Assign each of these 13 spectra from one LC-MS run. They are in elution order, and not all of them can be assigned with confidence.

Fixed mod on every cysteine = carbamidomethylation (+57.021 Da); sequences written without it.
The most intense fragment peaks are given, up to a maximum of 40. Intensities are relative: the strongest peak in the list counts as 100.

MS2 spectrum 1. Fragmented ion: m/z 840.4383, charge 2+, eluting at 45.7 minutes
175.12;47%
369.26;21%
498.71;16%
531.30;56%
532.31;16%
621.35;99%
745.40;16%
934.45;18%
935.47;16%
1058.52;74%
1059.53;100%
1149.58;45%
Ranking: {"VLRHDPTDVDWLGR as its M+1 isotope": "strong"}
Modifications: none
Bonds covered: 5 of 13
Assignments: 175.12 is y(1); 531.30 is y(4); 745.40 is y(6); 1058.52 is y(9); 369.26 is b(3); 621.35 is b(5); 1059.53 is y(9) M+1

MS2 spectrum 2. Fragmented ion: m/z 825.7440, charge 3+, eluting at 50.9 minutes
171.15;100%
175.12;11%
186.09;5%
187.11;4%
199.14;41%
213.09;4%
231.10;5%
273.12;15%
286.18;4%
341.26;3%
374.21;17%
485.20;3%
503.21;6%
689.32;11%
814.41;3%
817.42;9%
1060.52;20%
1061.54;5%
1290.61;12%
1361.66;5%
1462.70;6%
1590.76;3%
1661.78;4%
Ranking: {"VVSGQTEIAQTATEGWKAEN[Deamidated]AQR": "strong", "VVSGQTEIAQTATEGWKAENAQ[Deamidated]R": "very weak"}
The peaks do not settle the modification site.
Modifications: deamidation on N20
Bonds covered: 12 of 22
Assignments under the best match: 175.12 is y(1); 374.21 is y(3); 689.32 is y(6); 817.42 is y(7); 1060.52 is y(9); 1290.61 is y(11); 1361.66 is y(12); 1462.70 is y(13); 1590.76 is y(14); 1661.78 is y(15); 199.14 is b(2); 286.18 is b(3); 171.15 is a(2); 186.09 is internal GQ; 187.11 is internal VS; 213.09 is internal TE-H2O; 231.10 is internal TE; 273.12 is internal SGQ

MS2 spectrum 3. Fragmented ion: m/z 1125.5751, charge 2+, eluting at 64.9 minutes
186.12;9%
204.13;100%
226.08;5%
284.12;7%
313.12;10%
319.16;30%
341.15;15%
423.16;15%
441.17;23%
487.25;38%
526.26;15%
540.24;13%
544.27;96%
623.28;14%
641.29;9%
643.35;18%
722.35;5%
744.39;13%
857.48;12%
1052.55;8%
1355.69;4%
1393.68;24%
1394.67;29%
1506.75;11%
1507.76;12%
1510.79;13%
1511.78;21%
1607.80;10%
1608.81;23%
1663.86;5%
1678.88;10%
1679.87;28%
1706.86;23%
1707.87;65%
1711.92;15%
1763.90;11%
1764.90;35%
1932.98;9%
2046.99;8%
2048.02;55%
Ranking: {"AN[Ammonia-loss]GSQVTVGVRPEDITVGPADGK": "moderate"}
Assignments: 204.13 is y(2); 319.16 is y(3); 487.25 is y(5); 544.27 is y(6); 643.35 is y(7); 744.39 is y(8); 857.48 is y(9); 1510.79 is y(15); 226.08 is b(3); 313.12 is b(4); 441.17 is b(5); 540.24 is b(6); 641.29 is b(7); 1052.55 is b(11); 1393.68 is b(14); 1506.75 is b(15); 1607.80 is b(16); 1706.86 is b(17); 1763.90 is b(18); 2046.99 is b(21); 186.12 is y(2)-H2O; 526.26 is y(6)-H2O; 423.16 is b(5)-H2O; 623.28 is b(7)-H2O; 722.35 is b(8)-H2O; 1678.88 is a(17); 284.12 is internal PAD; 341.15 is internal GPAD; 1394.67 is b(14) M+1; 1507.76 is b(15) M+1

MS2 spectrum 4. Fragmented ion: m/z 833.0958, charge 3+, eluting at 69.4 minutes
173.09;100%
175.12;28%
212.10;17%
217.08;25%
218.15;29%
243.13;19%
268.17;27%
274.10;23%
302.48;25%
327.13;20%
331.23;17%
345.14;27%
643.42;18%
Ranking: {"ATGDPAVFWLDANRSHDAQIIAK as its M+1 isotope": "weak"}
Assignments: 218.15 is y(2); 331.23 is y(3); 643.42 is y(6); 173.09 is b(2); 345.14 is b(4); 212.10 is b(3)-H2O; 327.13 is b(4)-H2O; 268.17 is internal PAV; 274.10 is internal TGD

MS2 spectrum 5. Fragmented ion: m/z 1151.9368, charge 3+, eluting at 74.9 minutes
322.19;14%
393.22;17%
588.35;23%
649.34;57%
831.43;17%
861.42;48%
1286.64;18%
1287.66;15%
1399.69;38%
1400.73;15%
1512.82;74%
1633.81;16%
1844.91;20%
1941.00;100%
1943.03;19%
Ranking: {"AIHAGQAPDPVTGAIIPPIYQSSTHVQDSVGGLR as its M+1 isotope": "strong"}
Modifications: none
Bonds covered: 9 of 33
Assignments: 588.35 is y(6); 831.43 is y(8); 1633.81 is y(15); 1941.00 is y(18); 322.19 is b(3); 393.22 is b(4); 649.34 is b(7); 861.42 is b(9); 1286.64 is b(14); 1512.82 is b(16)

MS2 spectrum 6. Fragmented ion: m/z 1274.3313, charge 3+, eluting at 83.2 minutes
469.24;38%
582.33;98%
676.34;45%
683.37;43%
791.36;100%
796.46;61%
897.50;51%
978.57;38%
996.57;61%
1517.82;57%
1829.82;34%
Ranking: {"GPKGELTLTVASPIEVAVEENQVLVSRPDDERESR as its M+1 isotope": "weak"}
Assignments: 676.34 is y(5); 791.36 is y(6); 469.24 is b(5); 582.33 is b(6); 683.37 is b(7); 796.46 is b(8); 897.50 is b(9); 996.57 is b(10); 978.57 is b(10)-H2O

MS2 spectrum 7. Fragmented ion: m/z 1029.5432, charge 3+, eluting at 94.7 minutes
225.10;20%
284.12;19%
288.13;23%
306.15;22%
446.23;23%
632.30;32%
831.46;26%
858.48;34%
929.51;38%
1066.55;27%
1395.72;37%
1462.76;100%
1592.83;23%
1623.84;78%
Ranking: {"FGTLVANDHIDLVVQPGEIHALLGENGAGK as its M+2 isotope": "weak", "FGTLVANDHIDLVVEPGEIHALLGENGAGK as its M+1 isotope": "very weak"}
More than one peptide fits the precursor and some of the fragments.
Assignments under the best match: 446.23 is y(5); 632.30 is y(7); 858.48 is y(9); 929.51 is y(10); 1066.55 is y(11); 1462.76 is y(15); 306.15 is b(3); 1395.72 is b(13); 288.13 is b(3)-H2O; 284.12 is internal PGE

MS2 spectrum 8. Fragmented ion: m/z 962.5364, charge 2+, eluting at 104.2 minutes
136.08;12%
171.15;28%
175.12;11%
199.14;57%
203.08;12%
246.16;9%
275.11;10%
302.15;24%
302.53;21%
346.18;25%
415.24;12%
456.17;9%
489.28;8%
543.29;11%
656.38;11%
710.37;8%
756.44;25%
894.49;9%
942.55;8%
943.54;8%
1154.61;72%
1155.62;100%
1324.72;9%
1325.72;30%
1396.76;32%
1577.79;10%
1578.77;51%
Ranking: unknown

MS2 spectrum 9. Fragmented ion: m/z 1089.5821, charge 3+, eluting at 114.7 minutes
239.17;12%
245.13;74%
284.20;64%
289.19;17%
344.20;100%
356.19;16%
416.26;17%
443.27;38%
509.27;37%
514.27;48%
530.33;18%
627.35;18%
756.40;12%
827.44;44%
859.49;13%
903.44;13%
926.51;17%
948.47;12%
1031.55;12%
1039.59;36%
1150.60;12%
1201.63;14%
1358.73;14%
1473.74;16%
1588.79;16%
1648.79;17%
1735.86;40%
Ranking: {"VAIANGYDVVIANSRGPETLADLVAELGPNAR as its M+1 isotope": "weak", "VAIAN[Deamidated]GYDVVIANSRGPETLADLVAELGPNAR": "very weak"}
The extra dalton could be deamidation or an isotope peak.
Assignments under the best match: 514.27 is y(5); 627.35 is y(6); 756.40 is y(7); 827.44 is y(8); 926.51 is y(9); 1039.59 is y(10); 284.20 is b(3); 1031.55 is y(20)-H2O²⁺; 509.27 is b(6)-NH3; 356.19 is internal IANG

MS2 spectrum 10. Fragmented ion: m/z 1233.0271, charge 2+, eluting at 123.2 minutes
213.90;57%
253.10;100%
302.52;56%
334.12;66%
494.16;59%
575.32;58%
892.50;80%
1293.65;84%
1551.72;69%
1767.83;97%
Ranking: {"WM[Oxidation]CGFDTEEADVDAFVAELSR as its M+1 isotope": "weak", "W[Oxidation]MCGFDTEEADVDAFVAELSR as its M+1 isotope": "very weak"}
The peaks do not settle the modification site.
Assignments under the best match: 575.32 is y(5); 892.50 is y(8); 334.12 is b(2); 494.16 is b(3)

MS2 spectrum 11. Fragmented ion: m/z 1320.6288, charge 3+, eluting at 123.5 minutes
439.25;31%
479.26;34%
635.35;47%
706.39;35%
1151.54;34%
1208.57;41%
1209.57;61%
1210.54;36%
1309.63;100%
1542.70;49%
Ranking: {"GYVSFKPNPEWWGDAPLLDEVTM[Oxidation]TGMDAQAGVNAFK as its M+2 isotope": "weak", "GYVSFKPNPEW[Oxidation]WGDAPLLDEVTMTGMDAQAGVNAFK as its M+2 isotope": "very weak", "GYVSFKPNPEWW[Oxidation]GDAPLLDEVTMTGMDAQAGVNAFK as its M+2 isotope": "very weak"}
The peaks do not settle the modification site.
Assignments under the best match: 479.26 is y(4); 635.35 is y(6); 706.39 is y(7); 1151.54 is y(11); 1208.57 is y(12); 1309.63 is y(13); 439.25 is internal PLLD; 1209.57 is y(12) M+1

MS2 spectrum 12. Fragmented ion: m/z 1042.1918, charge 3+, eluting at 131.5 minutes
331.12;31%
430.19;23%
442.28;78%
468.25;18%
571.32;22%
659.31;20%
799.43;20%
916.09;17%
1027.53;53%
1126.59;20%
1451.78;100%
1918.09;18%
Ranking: {"SENVAGTPAAVEWLTM[Oxidation]PDLVEVLDEPLGR": "strong", "SENVAGTPAAVEW[Oxidation]LTMPDLVEVLDEPLGR": "very weak"}
The peaks do not settle the modification site.
Modifications: oxidation on M16
Bonds covered: 9 of 28
Assignments under the best match: 442.28 is y(4); 571.32 is y(5); 799.43 is y(7); 1027.53 is y(9); 1126.59 is y(10); 1451.78 is y(13); 331.12 is b(3); 430.19 is b(4); 659.31 is b(7); 468.25 is internal PAAVE

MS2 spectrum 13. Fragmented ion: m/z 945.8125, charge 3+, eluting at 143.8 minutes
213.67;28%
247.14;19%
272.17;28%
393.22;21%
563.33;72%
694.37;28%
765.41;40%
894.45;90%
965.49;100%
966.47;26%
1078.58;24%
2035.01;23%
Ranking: {"AAGFVTYGTGLENPSFAAIAEAMGIFAR as its M+3 isotope": "strong"}
Modifications: none
Bonds covered: 7 of 27
Assignments: 393.22 is y(3); 563.33 is y(5); 694.37 is y(6); 765.41 is y(7); 894.45 is y(8); 965.49 is y(9); 1078.58 is y(10); 247.14 is internal FV

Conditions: The material is from Microbacterium sp. The sample: strain: HG3. The sample was digested using trypsin. Instrument of acquisition: Q Exactive HF.